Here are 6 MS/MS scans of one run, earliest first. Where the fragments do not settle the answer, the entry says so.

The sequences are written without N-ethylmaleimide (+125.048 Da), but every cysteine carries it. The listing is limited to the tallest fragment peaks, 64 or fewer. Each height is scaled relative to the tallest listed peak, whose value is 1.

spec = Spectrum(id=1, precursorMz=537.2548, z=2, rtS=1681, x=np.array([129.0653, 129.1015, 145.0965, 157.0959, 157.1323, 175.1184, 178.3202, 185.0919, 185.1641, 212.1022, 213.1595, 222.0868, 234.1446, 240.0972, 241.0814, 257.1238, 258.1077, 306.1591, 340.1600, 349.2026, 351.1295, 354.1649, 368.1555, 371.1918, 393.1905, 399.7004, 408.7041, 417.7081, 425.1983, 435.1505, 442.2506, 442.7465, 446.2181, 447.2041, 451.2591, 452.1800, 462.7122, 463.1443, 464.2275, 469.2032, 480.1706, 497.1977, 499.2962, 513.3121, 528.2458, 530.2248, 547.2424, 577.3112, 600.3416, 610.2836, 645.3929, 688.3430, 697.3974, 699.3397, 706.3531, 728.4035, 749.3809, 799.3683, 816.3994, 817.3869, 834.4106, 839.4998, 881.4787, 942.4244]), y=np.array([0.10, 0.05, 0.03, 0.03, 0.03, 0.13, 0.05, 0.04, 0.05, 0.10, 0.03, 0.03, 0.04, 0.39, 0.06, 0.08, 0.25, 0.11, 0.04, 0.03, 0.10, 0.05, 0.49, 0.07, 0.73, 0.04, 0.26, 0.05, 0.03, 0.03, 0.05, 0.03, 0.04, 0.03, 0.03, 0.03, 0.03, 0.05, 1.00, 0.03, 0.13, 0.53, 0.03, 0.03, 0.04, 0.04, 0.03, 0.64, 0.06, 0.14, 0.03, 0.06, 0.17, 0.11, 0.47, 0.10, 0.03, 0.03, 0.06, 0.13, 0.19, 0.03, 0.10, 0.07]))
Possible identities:
- [Glu->pyro-Glu]-EQQELASMR, moderate
Peak identities:
175.12,y1
212.10,a2
222.09,b2-H2O
240.10,b2
257.12,int(QQ)
258.11,int(QE)
306.16,y2
340.16,a3
351.13,b3-NH3
368.16,b3
371.19,int(QEL)
393.19,y3
408.70,y7-H2O++
417.71,y7++
446.22,y4-H2O
447.20,y4-NH3
464.23,y4
469.20,a4
480.17,b4-NH3
497.20,b4
528.25,precursor-H2O++
577.31,y5
610.28,b5
688.34,y6-H2O
706.35,y6
816.40,y7-H2O
817.39,y7-NH3
834.41,y7

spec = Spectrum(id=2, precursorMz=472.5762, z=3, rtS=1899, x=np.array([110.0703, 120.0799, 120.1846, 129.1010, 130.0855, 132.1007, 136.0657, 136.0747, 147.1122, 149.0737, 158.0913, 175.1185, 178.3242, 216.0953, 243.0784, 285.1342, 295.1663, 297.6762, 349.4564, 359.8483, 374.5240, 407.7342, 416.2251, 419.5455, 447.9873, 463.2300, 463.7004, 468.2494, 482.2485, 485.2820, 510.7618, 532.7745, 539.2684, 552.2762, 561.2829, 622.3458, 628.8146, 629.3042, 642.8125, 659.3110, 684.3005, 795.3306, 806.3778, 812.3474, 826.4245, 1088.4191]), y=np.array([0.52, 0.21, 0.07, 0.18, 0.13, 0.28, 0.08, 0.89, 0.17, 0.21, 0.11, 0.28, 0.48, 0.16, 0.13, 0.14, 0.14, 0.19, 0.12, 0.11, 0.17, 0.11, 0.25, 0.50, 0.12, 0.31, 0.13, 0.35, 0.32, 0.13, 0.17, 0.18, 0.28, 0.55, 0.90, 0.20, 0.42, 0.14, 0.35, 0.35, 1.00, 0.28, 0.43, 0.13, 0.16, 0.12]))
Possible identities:
- LRTNHFGHTGYI, very strong
Intensity explained: 43%
Bond coverage: 7 of 11
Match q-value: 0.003
Peak identities:
110.07,H immonium
120.08,F immonium
132.10,y1
136.07,Y immonium
285.13,int(HF)
295.17,y2
468.25,b4-NH3
482.25,b8++
485.28,b4
532.77,b9++
552.28,b10-H2O++
561.28,b10++
622.35,b5
629.30,y6-H2O
642.81,b11++
826.42,b7

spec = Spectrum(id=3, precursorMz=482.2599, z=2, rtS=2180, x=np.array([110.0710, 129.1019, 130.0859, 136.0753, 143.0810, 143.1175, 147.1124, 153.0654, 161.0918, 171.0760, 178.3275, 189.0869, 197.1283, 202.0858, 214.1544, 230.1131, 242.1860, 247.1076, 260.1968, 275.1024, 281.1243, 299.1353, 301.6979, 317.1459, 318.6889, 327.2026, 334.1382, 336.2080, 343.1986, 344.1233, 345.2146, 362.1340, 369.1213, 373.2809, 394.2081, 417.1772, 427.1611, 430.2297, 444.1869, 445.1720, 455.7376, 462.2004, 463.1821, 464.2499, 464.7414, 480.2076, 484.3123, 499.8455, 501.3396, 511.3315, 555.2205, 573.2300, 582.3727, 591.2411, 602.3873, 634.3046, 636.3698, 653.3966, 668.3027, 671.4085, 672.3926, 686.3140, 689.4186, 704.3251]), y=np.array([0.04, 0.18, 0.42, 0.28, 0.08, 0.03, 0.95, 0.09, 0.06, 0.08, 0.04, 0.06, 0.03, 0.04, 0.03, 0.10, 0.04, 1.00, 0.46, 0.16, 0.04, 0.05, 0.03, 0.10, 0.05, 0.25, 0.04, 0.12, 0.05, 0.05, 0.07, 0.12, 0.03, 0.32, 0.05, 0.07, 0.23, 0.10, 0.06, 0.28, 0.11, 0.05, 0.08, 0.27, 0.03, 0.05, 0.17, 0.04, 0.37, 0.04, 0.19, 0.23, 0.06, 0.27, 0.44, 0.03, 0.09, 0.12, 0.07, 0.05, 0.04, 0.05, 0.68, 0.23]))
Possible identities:
- [Glu->pyro-Glu]-EYSTQIIK, moderate
Peak identities:
129.10,y1-H2O
130.09,y1-NH3
136.08,Y immonium
147.11,y1
161.09,int(ST-CO)
171.08,int(ST-H2O)
189.09,int(ST)
230.11,int(TQ)
242.19,y2-H2O
247.11,a2
260.20,y2
275.10,b2
299.14,int(STQ-H2O)
301.70,y5++
317.15,int(STQ)
334.14,a3
336.21,y6-H2O++
343.20,int(TQI)
344.12,b3-H2O
345.21,y6++
362.13,b3
373.28,y3
430.23,int(STQI)
445.17,b4-H2O
463.18,b4
480.21,int(YSTQ)
484.31,y4-NH3
501.34,y4
573.23,b5-H2O
591.24,b5
602.39,y5
671.41,y6-H2O
672.39,y6-NH3
686.31,b6-H2O
689.42,y6
704.33,b6

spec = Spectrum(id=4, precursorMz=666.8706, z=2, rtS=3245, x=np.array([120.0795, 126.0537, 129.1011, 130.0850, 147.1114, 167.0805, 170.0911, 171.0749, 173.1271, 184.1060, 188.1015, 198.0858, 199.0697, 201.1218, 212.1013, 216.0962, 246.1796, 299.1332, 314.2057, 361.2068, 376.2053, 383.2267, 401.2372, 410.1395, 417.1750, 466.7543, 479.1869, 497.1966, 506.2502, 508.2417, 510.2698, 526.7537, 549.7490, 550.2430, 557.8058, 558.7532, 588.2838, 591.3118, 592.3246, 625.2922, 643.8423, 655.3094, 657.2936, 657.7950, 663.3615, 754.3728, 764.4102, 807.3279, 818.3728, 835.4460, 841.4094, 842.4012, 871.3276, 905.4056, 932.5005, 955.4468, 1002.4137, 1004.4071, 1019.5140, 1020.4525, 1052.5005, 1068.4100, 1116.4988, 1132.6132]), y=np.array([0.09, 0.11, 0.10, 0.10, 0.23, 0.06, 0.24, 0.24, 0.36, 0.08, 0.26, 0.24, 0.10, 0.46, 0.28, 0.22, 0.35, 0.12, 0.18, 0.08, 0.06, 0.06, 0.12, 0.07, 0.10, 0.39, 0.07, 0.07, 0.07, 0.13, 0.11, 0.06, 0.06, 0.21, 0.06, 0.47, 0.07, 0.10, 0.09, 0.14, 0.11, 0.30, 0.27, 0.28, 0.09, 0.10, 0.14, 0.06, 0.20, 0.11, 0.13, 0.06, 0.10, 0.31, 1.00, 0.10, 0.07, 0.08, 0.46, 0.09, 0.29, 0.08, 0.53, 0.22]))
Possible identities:
- SLLSPATASASLSK, very strong
Intensity explained: 33%
Bond coverage: 8 of 13
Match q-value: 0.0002
Peak identities:
129.10,y1-H2O
130.09,y1-NH3
147.11,y1
173.13,a2
201.12,b2
314.21,b3
383.23,b4-H2O
401.24,b4
466.75,y10++
510.27,y11++
557.81,y12-H2O++
592.32,y6
663.36,y7
764.41,y8
835.45,y9
932.50,y10
1132.61,y12

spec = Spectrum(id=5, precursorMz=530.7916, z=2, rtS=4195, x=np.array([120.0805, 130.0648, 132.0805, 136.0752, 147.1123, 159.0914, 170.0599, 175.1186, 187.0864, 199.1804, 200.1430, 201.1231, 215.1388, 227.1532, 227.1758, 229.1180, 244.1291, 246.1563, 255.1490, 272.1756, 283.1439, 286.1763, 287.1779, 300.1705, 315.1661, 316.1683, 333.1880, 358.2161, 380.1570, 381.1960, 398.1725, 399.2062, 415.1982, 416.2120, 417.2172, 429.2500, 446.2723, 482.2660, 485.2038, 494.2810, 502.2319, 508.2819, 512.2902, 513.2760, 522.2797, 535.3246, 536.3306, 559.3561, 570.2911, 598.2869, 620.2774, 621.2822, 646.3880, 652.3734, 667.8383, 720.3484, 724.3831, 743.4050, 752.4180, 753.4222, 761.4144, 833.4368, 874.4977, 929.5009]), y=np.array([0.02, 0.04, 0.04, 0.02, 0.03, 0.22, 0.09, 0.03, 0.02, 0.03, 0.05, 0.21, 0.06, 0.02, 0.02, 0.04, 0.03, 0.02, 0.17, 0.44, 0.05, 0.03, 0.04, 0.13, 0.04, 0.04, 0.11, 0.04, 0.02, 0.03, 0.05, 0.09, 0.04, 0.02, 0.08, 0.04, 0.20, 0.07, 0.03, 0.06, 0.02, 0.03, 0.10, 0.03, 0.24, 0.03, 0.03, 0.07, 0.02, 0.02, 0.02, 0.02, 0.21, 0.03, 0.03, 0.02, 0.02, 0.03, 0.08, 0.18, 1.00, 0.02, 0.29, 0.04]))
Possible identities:
- WLDSLISAR, very strong
Intensity explained: 63%
Bond coverage: 8 of 8
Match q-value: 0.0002
Peak identities:
159.09,W immonium
175.12,y1
199.18,int(LI-CO)
201.12,int(SL)
227.18,int(LI)
229.12,int(LD)
246.16,y2
272.18,a2
300.17,b2
333.19,y3
415.20,b3
429.25,y4-NH3
446.27,y4
502.23,b4
522.28,precursor-NH3++
559.36,y5
646.39,y6
743.41,y7-H2O
761.41,y7
874.50,y8

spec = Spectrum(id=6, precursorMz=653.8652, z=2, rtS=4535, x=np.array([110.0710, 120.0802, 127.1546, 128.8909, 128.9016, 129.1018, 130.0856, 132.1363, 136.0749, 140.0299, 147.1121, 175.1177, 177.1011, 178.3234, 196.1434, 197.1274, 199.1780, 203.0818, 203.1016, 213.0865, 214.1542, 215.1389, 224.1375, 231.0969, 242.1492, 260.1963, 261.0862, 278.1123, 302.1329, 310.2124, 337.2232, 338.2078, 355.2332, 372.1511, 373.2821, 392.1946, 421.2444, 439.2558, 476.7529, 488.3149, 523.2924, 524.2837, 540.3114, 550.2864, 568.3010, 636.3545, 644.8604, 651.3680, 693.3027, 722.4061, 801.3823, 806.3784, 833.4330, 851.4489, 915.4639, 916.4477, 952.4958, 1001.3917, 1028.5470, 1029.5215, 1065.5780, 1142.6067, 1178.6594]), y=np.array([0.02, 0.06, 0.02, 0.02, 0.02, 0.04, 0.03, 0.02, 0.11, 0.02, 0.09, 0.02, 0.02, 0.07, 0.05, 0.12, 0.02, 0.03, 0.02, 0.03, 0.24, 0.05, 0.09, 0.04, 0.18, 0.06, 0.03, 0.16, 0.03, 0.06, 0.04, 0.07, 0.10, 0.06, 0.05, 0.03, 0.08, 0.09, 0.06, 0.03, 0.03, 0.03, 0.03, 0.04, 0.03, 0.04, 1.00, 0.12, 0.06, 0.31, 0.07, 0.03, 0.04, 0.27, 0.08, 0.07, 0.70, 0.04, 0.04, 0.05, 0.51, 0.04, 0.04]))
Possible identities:
- QLITEAYDILK, very strong
Intensity explained: 78%
Bond coverage: 9 of 10
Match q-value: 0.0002
Peak identities:
129.10,y1-H2O
130.09,y1-NH3
136.07,Y immonium
147.11,y1
197.13,int(IT-H2O)
203.10,int(TE-CO)
213.09,int(TE-H2O)
214.15,a2
215.14,int(IT)
224.14,b2-H2O
231.10,int(TE)
242.15,b2
260.20,y2
302.13,int(TEA)
337.22,b3-H2O
338.21,b3-NH3
355.23,b3
373.28,y3
439.26,b4-NH3
476.75,y8++
524.28,y9-H2O++
568.30,b5-NH3
644.86,precursor-H2O++
651.37,y5
722.41,y6
833.43,y7-H2O
851.45,y7
916.45,b8-H2O
952.50,y8
1029.52,b9-H2O
1065.58,y9
1142.61,b10-H2O
1178.66,y10

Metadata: Species listed for the study: Yarrowia lipolytica and Rhodotorula toruloides. The proteins had been digested by trypsin. These are HCD spectra.